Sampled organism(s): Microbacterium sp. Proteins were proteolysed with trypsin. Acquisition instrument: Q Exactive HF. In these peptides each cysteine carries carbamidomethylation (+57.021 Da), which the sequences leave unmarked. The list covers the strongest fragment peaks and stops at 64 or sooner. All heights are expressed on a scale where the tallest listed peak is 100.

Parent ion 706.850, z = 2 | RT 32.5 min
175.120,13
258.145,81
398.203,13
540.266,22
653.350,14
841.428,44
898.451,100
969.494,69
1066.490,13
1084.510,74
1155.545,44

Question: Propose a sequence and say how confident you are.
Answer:
- SGLADAGSTLNGGHR, 99%

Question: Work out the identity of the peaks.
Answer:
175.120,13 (y1)
258.145,81 (b3)
398.203,13 (unassigned)
540.266,22 (y5)
653.350,14 (y6)
841.428,44 (y8)
898.451,100 (y9)
969.494,69 (y10)
1066.490,13 (unassigned)
1084.510,74 (y11)
1155.545,44 (y12)

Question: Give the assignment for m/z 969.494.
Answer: Ion y10 is the peak at m/z 969.494: the last 10 residues (AGSTLNGGHR), charge 1+.